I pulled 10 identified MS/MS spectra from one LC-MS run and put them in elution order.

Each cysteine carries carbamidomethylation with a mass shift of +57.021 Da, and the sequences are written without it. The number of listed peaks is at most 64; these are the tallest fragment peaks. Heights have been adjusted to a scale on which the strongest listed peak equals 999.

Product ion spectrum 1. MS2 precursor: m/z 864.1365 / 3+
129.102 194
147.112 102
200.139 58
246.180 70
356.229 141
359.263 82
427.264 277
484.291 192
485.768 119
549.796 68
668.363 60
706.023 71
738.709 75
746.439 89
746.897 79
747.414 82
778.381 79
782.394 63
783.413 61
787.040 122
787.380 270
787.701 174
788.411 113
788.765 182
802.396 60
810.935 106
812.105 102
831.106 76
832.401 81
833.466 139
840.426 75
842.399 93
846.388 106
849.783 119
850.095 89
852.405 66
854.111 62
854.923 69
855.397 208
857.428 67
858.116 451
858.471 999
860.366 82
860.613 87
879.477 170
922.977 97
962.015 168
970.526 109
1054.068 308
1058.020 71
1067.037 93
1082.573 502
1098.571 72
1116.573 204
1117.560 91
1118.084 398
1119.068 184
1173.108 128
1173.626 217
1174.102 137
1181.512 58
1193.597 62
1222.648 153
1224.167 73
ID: VGAKAGPSPGTSLGLAQQHSGGSSVLVK (prob. 90%)
Theoretical neutral mass: 2589.3875 Da
Peak identities:
129.102 194 a2+
147.112 102 y1+
200.139 58 a3+
246.180 70 y2+
356.229 141 b4+
359.263 82 y3+
427.264 277 b5+
484.291 192 b6+
485.768 119 y10++
549.796 68 y11++
668.363 60 b8+
706.023 71 unknown
738.709 75 unknown
746.439 89 y8+
746.897 79 b17++
747.414 82 b9-H2O+
778.381 79 unknown
782.394 63 unknown
783.413 61 unknown
787.040 122 unknown
787.380 270 unknown
787.701 174 unknown
788.411 113 unknown
788.765 182 unknown
802.396 60 unknown
810.935 106 b18++
812.105 102 y26+++
831.106 76 y27+++
832.401 81 unknown
833.466 139 y9+
840.426 75 unknown
842.399 93 unknown
846.388 106 unknown
849.783 119 unknown
850.095 89 unknown
852.405 66 unknown
854.111 62 unknown
854.923 69 unknown
855.397 208 unknown
857.428 67 unknown
858.116 451 p-H2O+++
858.471 999 p-NH3+++
860.366 82 unknown
860.613 87 unknown
879.477 170 b19++
922.977 97 b20++
962.015 168 y20++
970.526 109 y10+
1054.068 308 y22++
1058.020 71 b24-H2O++
1067.037 93 b24++
1082.573 502 y23++
1098.571 72 y11+
1116.573 204 b25++
1117.560 91 unknown
1118.084 398 y24++
1119.068 184 unknown
1173.108 128 b26++
1173.626 217 y25-NH3++
1174.102 137 unknown
1181.512 58 unknown
1193.597 62 unknown
1222.648 153 b27++
1224.167 73 unknown

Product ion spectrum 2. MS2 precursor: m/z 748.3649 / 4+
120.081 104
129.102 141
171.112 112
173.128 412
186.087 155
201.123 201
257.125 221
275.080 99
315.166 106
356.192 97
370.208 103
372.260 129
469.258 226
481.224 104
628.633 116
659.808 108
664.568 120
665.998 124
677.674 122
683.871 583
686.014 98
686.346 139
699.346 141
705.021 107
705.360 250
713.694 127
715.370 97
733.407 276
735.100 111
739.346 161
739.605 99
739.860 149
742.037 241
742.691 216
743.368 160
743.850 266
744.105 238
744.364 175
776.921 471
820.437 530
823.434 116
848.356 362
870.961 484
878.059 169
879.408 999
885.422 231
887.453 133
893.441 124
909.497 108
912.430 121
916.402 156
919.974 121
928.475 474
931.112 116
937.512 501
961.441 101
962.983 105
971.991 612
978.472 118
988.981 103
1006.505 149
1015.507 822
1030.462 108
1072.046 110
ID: SINCTSGQLSSDTSSVGTQTEHVLEPKK (prob. 90%)
Theoretical neutral mass: 2989.4299 Da
Peak identities:
120.081 104 unknown
129.102 141 y1-H2O+
171.112 112 unknown
173.128 412 a2+
186.087 155 int GQ
201.123 201 b2+
257.125 221 unknown
275.080 99 int NC
315.166 106 b3+
356.192 97 unknown
370.208 103 unknown
372.260 129 y3+
469.258 226 unknown
481.224 104 unknown
628.633 116 unknown
659.808 108 unknown
664.568 120 unknown
665.998 124 unknown
677.674 122 unknown
683.871 583 y12++
686.014 98 unknown
686.346 139 unknown
699.346 141 unknown
705.021 107 unknown
705.360 250 unknown
713.694 127 unknown
715.370 97 unknown
733.407 276 y13++
735.100 111 unknown
739.346 161 unknown
739.605 99 unknown
739.860 149 unknown
742.037 241 unknown
742.691 216 unknown
743.368 160 unknown
743.850 266 unknown
744.105 238 p-NH3++++
744.364 175 unknown
776.921 471 y14++
820.437 530 y15++
823.434 116 unknown
848.356 362 b8+
870.961 484 y16++
878.059 169 unknown
879.408 999 unknown
885.422 231 unknown
887.453 133 unknown
893.441 124 unknown
909.497 108 unknown
912.430 121 unknown
916.402 156 unknown
919.974 121 unknown
928.475 474 y17++
931.112 116 unknown
937.512 501 unknown
961.441 101 b9+
962.983 105 y18-H2O++
971.991 612 y18++
978.472 118 unknown
988.981 103 unknown
1006.505 149 y19-H2O++
1015.507 822 y19++
1030.462 108 b10-H2O+
1072.046 110 y20++

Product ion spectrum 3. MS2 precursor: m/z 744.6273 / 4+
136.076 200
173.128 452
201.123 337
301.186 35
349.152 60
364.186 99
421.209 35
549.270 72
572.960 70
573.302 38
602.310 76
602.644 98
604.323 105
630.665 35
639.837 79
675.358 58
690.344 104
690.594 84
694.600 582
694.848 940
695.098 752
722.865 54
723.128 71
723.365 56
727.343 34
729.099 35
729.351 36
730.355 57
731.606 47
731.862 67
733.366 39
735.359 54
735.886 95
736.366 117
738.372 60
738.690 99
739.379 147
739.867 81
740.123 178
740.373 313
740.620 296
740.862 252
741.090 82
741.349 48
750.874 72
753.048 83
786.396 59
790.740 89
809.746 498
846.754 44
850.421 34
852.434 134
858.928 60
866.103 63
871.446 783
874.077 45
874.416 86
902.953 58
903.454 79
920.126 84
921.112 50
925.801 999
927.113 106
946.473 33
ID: SLYGQGLEDLEAKAPPRPQGHEAETPGK (prob. 90%)
Theoretical neutral mass: 2974.4785 Da
Peak identities:
136.076 200 immonium Y
173.128 452 a2+
201.123 337 b2+
301.186 35 y3+
349.152 60 int YGQ
364.186 99 b3+
421.209 35 b4+
549.270 72 b5+
572.960 70 unknown
573.302 38 unknown
602.310 76 y6+
602.644 98 unknown
604.323 105 unknown
630.665 35 unknown
639.837 79 unknown
675.358 58 unknown
690.344 104 unknown
690.594 84 unknown
694.600 582 y26++++
694.848 940 y26++++ 13C
695.098 752 y26++++ 13C2
722.865 54 y27++++
723.128 71 unknown
723.365 56 unknown
727.343 34 unknown
729.099 35 unknown
729.351 36 unknown
730.355 57 unknown
731.606 47 unknown
731.862 67 unknown
733.366 39 unknown
735.359 54 unknown
735.886 95 unknown
736.366 117 unknown
738.372 60 b14++
738.690 99 unknown
739.379 147 unknown
739.867 81 unknown
740.123 178 p-H2O++++
740.373 313 p-NH3++++
740.620 296 p-NH3++++ 13C
740.862 252 unknown
741.090 82 unknown
741.349 48 unknown
750.874 72 y14++
753.048 83 y21+++
786.396 59 y15++
790.740 89 y22+++
809.746 498 y23+++
846.754 44 unknown
850.421 34 y8-H2O+
852.434 134 y24+++
858.928 60 unknown
866.103 63 unknown
871.446 783 y25+++
874.077 45 unknown
874.416 86 unknown
902.953 58 unknown
903.454 79 unknown
920.126 84 unknown
921.112 50 unknown
925.801 999 y26+++
927.113 106 unknown
946.473 33 unknown

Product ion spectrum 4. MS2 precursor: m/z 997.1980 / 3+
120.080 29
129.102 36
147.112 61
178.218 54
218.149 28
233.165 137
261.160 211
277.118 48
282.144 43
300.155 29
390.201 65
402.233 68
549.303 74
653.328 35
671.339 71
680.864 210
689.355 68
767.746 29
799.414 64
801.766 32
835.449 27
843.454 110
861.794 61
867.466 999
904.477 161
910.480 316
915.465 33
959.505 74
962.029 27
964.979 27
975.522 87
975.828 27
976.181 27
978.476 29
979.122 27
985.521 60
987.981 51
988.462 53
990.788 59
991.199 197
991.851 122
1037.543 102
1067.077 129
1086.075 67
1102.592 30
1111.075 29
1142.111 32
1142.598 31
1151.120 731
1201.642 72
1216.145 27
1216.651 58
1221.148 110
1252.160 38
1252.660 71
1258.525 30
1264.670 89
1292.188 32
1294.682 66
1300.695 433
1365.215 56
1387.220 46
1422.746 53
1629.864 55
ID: LFEPTTPAPPLRPPDSLSRAPAEFPSAK (prob. 90%)
Theoretical neutral mass: 2988.5709 Da
Peak identities:
120.080 29 immonium F
129.102 36 y1-H2O+
147.112 61 y1+
178.218 54 unknown
218.149 28 y2+
233.165 137 a2+
261.160 211 b2+
277.118 48 int FE
282.144 43 int PTT-H2O
300.155 29 int PTT
390.201 65 b3+
402.233 68 y4+
549.303 74 y5+
653.328 35 unknown
671.339 71 b6-H2O+
680.864 210 y13++
689.355 68 b6+
767.746 29 unknown
799.414 64 unknown
801.766 32 unknown
835.449 27 unknown
843.454 110 unknown
861.794 61 unknown
867.466 999 y25+++
904.477 161 y17-H2O++
910.480 316 y26+++
915.465 33 unknown
959.505 74 y27+++
962.029 27 unknown
964.979 27 unknown
975.522 87 unknown
975.828 27 unknown
976.181 27 unknown
978.476 29 unknown
979.122 27 unknown
985.521 60 unknown
987.981 51 unknown
988.462 53 unknown
990.788 59 unknown
991.199 197 p-H2O+++
991.851 122 unknown
1037.543 102 unknown
1067.077 129 y20++
1086.075 67 unknown
1102.592 30 y21++
1111.075 29 unknown
1142.111 32 y22-H2O++
1142.598 31 y11-H2O+
1151.120 731 y22++
1201.642 72 y23++
1216.145 27 unknown
1216.651 58 unknown
1221.148 110 b23++
1252.160 38 y24++
1252.660 71 y24++ 13C
1258.525 30 unknown
1264.670 89 unknown
1292.188 32 y25-NH3++
1294.682 66 b24++
1300.695 433 y25++
1365.215 56 y26++
1387.220 46 unknown
1422.746 53 unknown
1629.864 55 b15+

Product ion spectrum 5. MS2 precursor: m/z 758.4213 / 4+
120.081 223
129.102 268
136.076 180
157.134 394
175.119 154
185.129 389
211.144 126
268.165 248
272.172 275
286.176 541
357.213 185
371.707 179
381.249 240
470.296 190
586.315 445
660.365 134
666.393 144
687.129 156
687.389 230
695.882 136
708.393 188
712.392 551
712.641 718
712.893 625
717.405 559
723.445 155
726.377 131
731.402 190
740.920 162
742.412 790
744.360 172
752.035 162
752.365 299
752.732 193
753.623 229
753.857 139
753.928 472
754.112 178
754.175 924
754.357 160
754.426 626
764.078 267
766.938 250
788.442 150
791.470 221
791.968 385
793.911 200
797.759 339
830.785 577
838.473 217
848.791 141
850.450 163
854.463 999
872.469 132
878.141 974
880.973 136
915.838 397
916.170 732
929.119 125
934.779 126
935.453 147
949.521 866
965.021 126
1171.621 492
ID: ALTLAAVTPRTVHLTWQPSAGATHYLVR (prob. 90%)
Theoretical neutral mass: 3029.6563 Da
Peak identities:
120.081 223 unknown
129.102 268 unknown
136.076 180 immonium Y
157.134 394 a2+
175.119 154 y1+
185.129 389 b2+
211.144 126 unknown
268.165 248 b3-H2O+
272.172 275 unknown
286.176 541 b3+
357.213 185 int TLAA
371.707 179 unknown
381.249 240 b4-H2O+
470.296 190 b5+
586.315 445 y11++
660.365 134 unknown
666.393 144 b13++
687.129 156 y25++++
687.389 230 y5+
695.882 136 unknown
708.393 188 unknown
712.392 551 y26++++
712.641 718 y26++++ 13C
712.893 625 y26++++ 13C2
717.405 559 unknown
723.445 155 b8-H2O+
726.377 131 unknown
731.402 190 unknown
740.920 162 unknown
742.412 790 unknown
744.360 172 unknown
752.035 162 unknown
752.365 299 unknown
752.732 193 unknown
753.623 229 unknown
753.857 139 unknown
753.928 472 unknown
754.112 178 unknown
754.175 924 unknown
754.357 160 unknown
754.426 626 unknown
764.078 267 y20+++
766.938 250 unknown
788.442 150 y6+
791.470 221 unknown
791.968 385 unknown
793.911 200 y14++
797.759 339 y21+++
830.785 577 y22+++
838.473 217 unknown
848.791 141 unknown
850.450 163 y15++
854.463 999 y23+++
872.469 132 unknown
878.141 974 y24+++
880.973 136 unknown
915.838 397 y25+++
916.170 732 y25+++ 13C
929.119 125 unknown
934.779 126 unknown
935.453 147 unknown
949.521 866 y26+++
965.021 126 unknown
1171.621 492 y11+

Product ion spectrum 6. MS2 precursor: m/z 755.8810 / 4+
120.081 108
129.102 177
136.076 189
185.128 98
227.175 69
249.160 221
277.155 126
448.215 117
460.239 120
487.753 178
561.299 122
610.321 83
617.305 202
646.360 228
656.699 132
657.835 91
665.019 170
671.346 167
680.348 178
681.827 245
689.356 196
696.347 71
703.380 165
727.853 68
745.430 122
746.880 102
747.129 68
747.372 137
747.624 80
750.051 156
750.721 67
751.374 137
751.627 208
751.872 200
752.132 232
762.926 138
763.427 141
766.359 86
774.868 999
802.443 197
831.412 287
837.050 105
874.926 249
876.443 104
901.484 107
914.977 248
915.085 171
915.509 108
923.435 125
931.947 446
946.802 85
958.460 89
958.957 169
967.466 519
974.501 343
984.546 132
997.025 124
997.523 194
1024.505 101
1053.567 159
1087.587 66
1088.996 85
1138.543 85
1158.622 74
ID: KVMSSIVNDLANSIWEGSSQGQTKPSEK (prob. 90%)
Theoretical neutral mass: 3019.4921 Da
Peak identities:
120.081 108 unknown
129.102 177 y1-H2O+
136.076 189 unknown
185.128 98 int LA
227.175 69 unknown
249.160 221 unknown
277.155 126 unknown
448.215 117 unknown
460.239 120 y4+
487.753 178 b9++
561.299 122 unknown
610.321 83 unknown
617.305 202 y12++
646.360 228 b6+
656.699 132 unknown
657.835 91 unknown
665.019 170 unknown
671.346 167 b13-H2O++
680.348 178 b13++
681.827 245 y13++
689.356 196 unknown
696.347 71 unknown
703.380 165 unknown
727.853 68 unknown
745.430 122 b7+
746.880 102 unknown
747.129 68 unknown
747.372 137 unknown
747.624 80 unknown
750.051 156 unknown
750.721 67 unknown
751.374 137 p-H2O++++
751.627 208 p-NH3++++
751.872 200 p-NH3++++ 13C
752.132 232 unknown
762.926 138 unknown
763.427 141 unknown
766.359 86 y14-NH3++
774.868 999 y14++
802.443 197 unknown
831.412 287 y15++
837.050 105 unknown
874.926 249 y16++
876.443 104 unknown
901.484 107 unknown
914.977 248 unknown
915.085 171 unknown
915.509 108 unknown
923.435 125 y17-NH3++
931.947 446 y17++
946.802 85 unknown
958.460 89 y18-H2O++
958.957 169 y18-NH3++
967.466 519 y18++
974.501 343 b9+
984.546 132 unknown
997.025 124 unknown
997.523 194 unknown
1024.505 101 unknown
1053.567 159 unknown
1087.587 66 b10+
1088.996 85 unknown
1138.543 85 y21++
1158.622 74 b11+

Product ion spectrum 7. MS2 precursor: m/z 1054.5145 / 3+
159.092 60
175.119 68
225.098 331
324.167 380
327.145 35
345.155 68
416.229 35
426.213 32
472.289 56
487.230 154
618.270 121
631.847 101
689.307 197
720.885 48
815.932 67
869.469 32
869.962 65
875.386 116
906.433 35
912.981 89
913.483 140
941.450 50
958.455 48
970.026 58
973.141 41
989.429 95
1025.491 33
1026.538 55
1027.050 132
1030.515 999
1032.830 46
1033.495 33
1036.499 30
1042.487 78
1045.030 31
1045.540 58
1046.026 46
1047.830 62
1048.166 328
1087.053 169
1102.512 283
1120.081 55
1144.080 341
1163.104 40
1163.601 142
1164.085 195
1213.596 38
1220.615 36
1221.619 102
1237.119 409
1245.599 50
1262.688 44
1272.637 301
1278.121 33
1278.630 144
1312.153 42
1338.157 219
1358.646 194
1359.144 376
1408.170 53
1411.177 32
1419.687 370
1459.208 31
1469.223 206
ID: SHVYMAWNIPMSNPGVDFGDVSERLALR (prob. 90%)
Theoretical neutral mass: 3160.5223 Da
Peak identities:
159.092 60 immonium W
175.119 68 y1+
225.098 331 b2+
324.167 380 b3+
327.145 35 unknown
345.155 68 b6++
416.229 35 unknown
426.213 32 unknown
472.289 56 y8++
487.230 154 b4+
618.270 121 b5+
631.847 101 y11++
689.307 197 b6+
720.885 48 unknown
815.932 67 y15++
869.469 32 unknown
869.962 65 unknown
875.386 116 b7+
906.433 35 unknown
912.981 89 unknown
913.483 140 unknown
941.450 50 unknown
958.455 48 unknown
970.026 58 unknown
973.141 41 unknown
989.429 95 b8+
1025.491 33 unknown
1026.538 55 unknown
1027.050 132 unknown
1030.515 999 y19++
1032.830 46 unknown
1033.495 33 unknown
1036.499 30 unknown
1042.487 78 unknown
1045.030 31 unknown
1045.540 58 unknown
1046.026 46 unknown
1047.830 62 unknown
1048.166 328 unknown
1087.053 169 y20++
1102.512 283 b9+
1120.081 55 unknown
1144.080 341 y21++
1163.104 40 unknown
1163.601 142 unknown
1164.085 195 unknown
1213.596 38 unknown
1220.615 36 unknown
1221.619 102 unknown
1237.119 409 y22++
1245.599 50 unknown
1262.688 44 y11+
1272.637 301 y23++
1278.121 33 unknown
1278.630 144 unknown
1312.153 42 unknown
1338.157 219 y24++
1358.646 194 unknown
1359.144 376 unknown
1408.170 53 unknown
1411.177 32 y25-NH3++
1419.687 370 y25++
1459.208 31 unknown
1469.223 206 y26++

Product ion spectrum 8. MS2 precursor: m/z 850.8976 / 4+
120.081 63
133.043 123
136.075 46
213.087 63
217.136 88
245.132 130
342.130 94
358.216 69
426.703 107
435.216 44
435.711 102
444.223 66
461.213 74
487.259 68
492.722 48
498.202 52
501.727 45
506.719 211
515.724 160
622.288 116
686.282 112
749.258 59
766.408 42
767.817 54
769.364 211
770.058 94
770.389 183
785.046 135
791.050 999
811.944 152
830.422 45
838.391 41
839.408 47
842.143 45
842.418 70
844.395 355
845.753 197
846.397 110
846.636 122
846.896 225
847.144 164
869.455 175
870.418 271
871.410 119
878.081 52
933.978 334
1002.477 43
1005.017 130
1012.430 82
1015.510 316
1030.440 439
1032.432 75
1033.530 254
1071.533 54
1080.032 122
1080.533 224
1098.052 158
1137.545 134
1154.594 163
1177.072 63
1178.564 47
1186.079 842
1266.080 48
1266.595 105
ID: LHQDQFTCPDEYEDPAVLYEAIQSFEKK (prob. 90%)
Theoretical neutral mass: 3399.5605 Da
Peak identities:
120.081 63 immonium F
133.043 123 immonium C(cam)
136.075 46 immonium Y
213.087 63 int PD
217.136 88 unknown
245.132 130 unknown
342.130 94 int PDE
358.216 69 unknown
426.703 107 b7-H2O++
435.216 44 unknown
435.711 102 b7++
444.223 66 unknown
461.213 74 unknown
487.259 68 unknown
492.722 48 unknown
498.202 52 unknown
501.727 45 unknown
506.719 211 b8-H2O++
515.724 160 b8++
622.288 116 unknown
686.282 112 b11++
749.258 59 int PDEYED
766.408 42 y6+
767.817 54 b12++
769.364 211 b6+
770.058 94 unknown
770.389 183 unknown
785.046 135 unknown
791.050 999 y20+++
811.944 152 y14++
830.422 45 unknown
838.391 41 unknown
839.408 47 unknown
842.143 45 unknown
842.418 70 a7+
844.395 355 y21+++
845.753 197 unknown
846.397 110 p-H2O++++
846.636 122 p-NH3++++
846.896 225 unknown
847.144 164 unknown
869.455 175 y15++
870.418 271 b7+
871.410 119 unknown
878.081 52 y22+++
933.978 334 y16++
1002.477 43 unknown
1005.017 130 unknown
1012.430 82 b8-H2O+
1015.510 316 y17++
1030.440 439 b8+
1032.432 75 unknown
1033.530 254 unknown
1071.533 54 unknown
1080.032 122 y18++
1080.533 224 y18++ 13C
1098.052 158 unknown
1137.545 134 y19++
1154.594 163 unknown
1177.072 63 y20-H2O++
1178.564 47 unknown
1186.079 842 y20++
1266.080 48 y21++
1266.595 105 unknown

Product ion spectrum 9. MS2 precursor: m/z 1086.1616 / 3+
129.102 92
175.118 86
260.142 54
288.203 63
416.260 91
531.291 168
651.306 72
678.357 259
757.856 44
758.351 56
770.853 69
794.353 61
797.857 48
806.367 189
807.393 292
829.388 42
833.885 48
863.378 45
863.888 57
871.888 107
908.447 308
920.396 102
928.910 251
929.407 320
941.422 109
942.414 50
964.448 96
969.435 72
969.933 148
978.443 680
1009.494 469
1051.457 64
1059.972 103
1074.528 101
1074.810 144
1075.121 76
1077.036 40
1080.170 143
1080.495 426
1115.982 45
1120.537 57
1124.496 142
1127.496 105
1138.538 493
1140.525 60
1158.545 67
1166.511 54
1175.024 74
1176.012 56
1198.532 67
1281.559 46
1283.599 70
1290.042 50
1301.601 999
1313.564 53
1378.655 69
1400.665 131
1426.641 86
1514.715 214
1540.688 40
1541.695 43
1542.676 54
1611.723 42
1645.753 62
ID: MKYGGQEFWADLNAMNVYETTEFDQLR (prob. 99%)
Theoretical neutral mass: 3255.4641 Da
Peak identities:
129.102 92 unknown
175.118 86 y1+
260.142 54 b2+
288.203 63 y2+
416.260 91 y3+
531.291 168 y4+
651.306 72 y10++
678.357 259 y5+
757.856 44 y12++
758.351 56 y12++ 13C
770.853 69 b13++
794.353 61 b7+
797.857 48 b14-NH3++
806.367 189 b14++
807.393 292 y6+
829.388 42 unknown
833.885 48 unknown
863.378 45 b15-NH3++
863.888 57 unknown
871.888 107 b15++
908.447 308 y7+
920.396 102 b16-NH3++
928.910 251 b16++
929.407 320 b16++ 13C
941.422 109 b8+
942.414 50 unknown
964.448 96 unknown
969.435 72 b17-H2O++
969.933 148 b17-NH3++
978.443 680 b17++
1009.494 469 y8+
1051.457 64 b18-NH3++
1059.972 103 b18++
1074.528 101 unknown
1074.810 144 unknown
1075.121 76 unknown
1077.036 40 unknown
1080.170 143 p-H2O+++
1080.495 426 p-NH3+++
1115.982 45 b19-NH3++
1120.537 57 y9-H2O+
1124.496 142 b19++
1127.496 105 b9+
1138.538 493 y9+
1140.525 60 unknown
1158.545 67 y19++
1166.511 54 b20-NH3++
1175.024 74 b20++
1176.012 56 unknown
1198.532 67 b10+
1281.559 46 b22-NH3++
1283.599 70 y10-H2O+
1290.042 50 unknown
1301.601 999 y10+
1313.564 53 b11+
1378.655 69 unknown
1400.665 131 y11+
1426.641 86 b12+
1514.715 214 y12+
1540.688 40 b13+
1541.695 43 b26++
1542.676 54 unknown
1611.723 42 b14+
1645.753 62 y13+

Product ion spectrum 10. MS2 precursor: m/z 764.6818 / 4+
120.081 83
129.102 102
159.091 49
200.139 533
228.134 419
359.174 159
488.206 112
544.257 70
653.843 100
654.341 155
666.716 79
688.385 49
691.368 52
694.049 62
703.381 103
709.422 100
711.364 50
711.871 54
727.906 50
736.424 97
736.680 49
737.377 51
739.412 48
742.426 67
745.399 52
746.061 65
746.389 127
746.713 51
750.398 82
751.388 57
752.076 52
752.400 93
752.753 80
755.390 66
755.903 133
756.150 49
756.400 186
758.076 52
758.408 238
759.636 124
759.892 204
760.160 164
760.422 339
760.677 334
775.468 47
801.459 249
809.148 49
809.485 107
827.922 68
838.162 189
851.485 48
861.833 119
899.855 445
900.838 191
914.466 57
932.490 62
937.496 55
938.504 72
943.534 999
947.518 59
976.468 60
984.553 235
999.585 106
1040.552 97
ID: NLMNASTVVKPSIVPVPFTIMKGLTLER (prob. 90%)
Theoretical neutral mass: 3054.6974 Da
Peak identities:
120.081 83 immonium F
129.102 102 unknown
159.091 49 unknown
200.139 533 a2+
228.134 419 b2+
359.174 159 b3+
488.206 112 unknown
544.257 70 b5+
653.843 100 unknown
654.341 155 unknown
666.716 79 y18+++
688.385 49 unknown
691.368 52 unknown
694.049 62 unknown
703.381 103 unknown
709.422 100 y19+++
711.364 50 unknown
711.871 54 unknown
727.906 50 b14++
736.424 97 unknown
736.680 49 unknown
737.377 51 unknown
739.412 48 unknown
742.426 67 unknown
745.399 52 unknown
746.061 65 unknown
746.389 127 unknown
746.713 51 unknown
750.398 82 unknown
751.388 57 unknown
752.076 52 unknown
752.400 93 unknown
752.753 80 unknown
755.390 66 unknown
755.903 133 unknown
756.150 49 unknown
756.400 186 unknown
758.076 52 unknown
758.408 238 unknown
759.636 124 unknown
759.892 204 unknown
760.160 164 unknown
760.422 339 p-NH3++++
760.677 334 p-NH3++++ 13C
775.468 47 y21+++
801.459 249 y14++
809.148 49 y22+++
809.485 107 y22+++ 13C
827.922 68 unknown
838.162 189 y23+++
851.485 48 unknown
861.833 119 y24+++
899.855 445 y25+++
900.838 191 unknown
914.466 57 unknown
932.490 62 unknown
937.496 55 unknown
938.504 72 unknown
943.534 999 y26+++
947.518 59 y8+
976.468 60 unknown
984.553 235 unknown
999.585 106 y18++
1040.552 97 b10-H2O+

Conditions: Conditions of this sample: run type: standard. MS2 fragmentation method: HCD. Source: synthetic peptides.